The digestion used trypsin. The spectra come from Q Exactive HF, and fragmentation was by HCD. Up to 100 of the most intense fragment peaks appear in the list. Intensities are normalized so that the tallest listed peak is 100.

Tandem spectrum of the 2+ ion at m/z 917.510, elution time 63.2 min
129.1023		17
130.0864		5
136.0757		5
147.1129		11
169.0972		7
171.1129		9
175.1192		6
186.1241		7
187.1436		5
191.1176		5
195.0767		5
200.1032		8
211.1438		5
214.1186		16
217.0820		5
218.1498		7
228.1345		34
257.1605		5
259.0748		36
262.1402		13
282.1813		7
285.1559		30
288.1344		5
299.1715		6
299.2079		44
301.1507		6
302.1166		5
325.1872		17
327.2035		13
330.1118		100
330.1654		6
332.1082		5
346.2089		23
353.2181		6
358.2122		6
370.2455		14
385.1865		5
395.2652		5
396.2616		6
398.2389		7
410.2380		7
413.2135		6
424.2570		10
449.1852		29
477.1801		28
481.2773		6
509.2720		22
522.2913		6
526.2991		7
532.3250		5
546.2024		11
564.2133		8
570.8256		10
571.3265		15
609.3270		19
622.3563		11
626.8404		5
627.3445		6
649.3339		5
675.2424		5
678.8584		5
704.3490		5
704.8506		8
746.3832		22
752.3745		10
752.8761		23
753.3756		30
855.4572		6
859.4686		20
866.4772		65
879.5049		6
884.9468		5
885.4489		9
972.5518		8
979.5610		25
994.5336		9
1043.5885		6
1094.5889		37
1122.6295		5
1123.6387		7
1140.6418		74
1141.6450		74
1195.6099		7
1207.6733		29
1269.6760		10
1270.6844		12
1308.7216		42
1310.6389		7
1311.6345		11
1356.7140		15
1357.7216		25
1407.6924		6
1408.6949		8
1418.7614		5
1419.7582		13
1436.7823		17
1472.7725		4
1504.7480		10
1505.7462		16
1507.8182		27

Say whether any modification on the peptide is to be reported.
No, there is none to report.

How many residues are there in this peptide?
18 residues.

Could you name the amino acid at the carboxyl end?
The residue is lysine (K).

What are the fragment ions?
{"147.1129": "y1", "218.1498": "y2", "346.2089": "y4", "509.2720": "y5", "622.3563": "y6", "866.4772": "y8", "979.5610": "y9", "1094.5889": "y10", "1207.6733": "y11", "1308.7216": "y12", "1436.7823": "y13", "1507.8182": "y14", "171.1129": "b2", "228.1345": "b3", "327.2035": "b4", "398.2389": "b5", "526.2991": "b6", "627.3445": "b7", "855.4572": "b9", "129.1023": "y1-H2O", "130.0864": "y1-NH3", "1418.7614": "y13-H2O", "1419.7582": "y13-NH3", "299.2079": "a4", "370.2455": "a5", "200.1032": "int(GAA)", "214.1186": "int(GGV)", "285.1559": "int(GGVA)", "299.1715": "int(VAQ)", "301.1507": "int(AQT)", "330.1654": "int(TLD)", "358.2122": "int(LPF)", "649.3339": "int(PFLYGA)", "136.0757": "immonium Y"}

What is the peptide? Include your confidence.
- IGGVAQTLDLPFLYGAAK (confident, 99%)

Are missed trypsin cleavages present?
None present.

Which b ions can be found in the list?
b2, b3, b4, b5, b6, b7 and b9.